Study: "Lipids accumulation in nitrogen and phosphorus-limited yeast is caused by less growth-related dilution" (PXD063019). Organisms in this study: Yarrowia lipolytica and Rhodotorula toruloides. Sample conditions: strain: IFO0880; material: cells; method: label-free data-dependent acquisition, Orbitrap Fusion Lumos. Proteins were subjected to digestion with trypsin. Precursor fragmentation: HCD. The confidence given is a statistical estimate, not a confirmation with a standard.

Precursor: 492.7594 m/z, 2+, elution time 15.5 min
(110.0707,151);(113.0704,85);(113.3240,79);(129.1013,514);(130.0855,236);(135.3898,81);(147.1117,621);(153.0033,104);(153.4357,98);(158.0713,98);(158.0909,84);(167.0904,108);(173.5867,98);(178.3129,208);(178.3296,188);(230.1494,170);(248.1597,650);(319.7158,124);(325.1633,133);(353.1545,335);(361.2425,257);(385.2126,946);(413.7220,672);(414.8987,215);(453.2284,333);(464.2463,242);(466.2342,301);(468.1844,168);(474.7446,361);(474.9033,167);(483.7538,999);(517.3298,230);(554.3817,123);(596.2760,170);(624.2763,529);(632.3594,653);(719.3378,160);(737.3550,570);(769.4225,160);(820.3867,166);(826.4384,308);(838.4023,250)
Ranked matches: {"GTGHN[+0.9840]GVLTK": 0.99}
Elemental formula: C41H69N13O15
Theoretical neutral mass: 983.5036 Da
Precursor mass error: +0.6 ppm
Matched intensity: 76%
Backbone bonds with an ion: 8 of 9
Stretches of unproven order: G6-V7
Peak labels: 110.0707 Imm-H | 129.1013 y1-H2O | 130.0855 y1-NH3 | 147.1117 y1 | 230.1494 y2-H2O | 248.1597 y2 | 325.1633 a4 | 353.1545 b4 | 361.2425 y3 | 385.2126 y7++ | 413.7220 y8++ | 464.2463 y9++ | 468.1844 b5 | 483.7538 prec-H2O++ | 517.3298 y5 | 596.2760 a7 | 624.2763 b7 | 632.3594 y6 | 719.3378 b8-H2O | 737.3550 b8 | 769.4225 y7 | 820.3867 b9-H2O | 826.4384 y8 | 838.4023 b9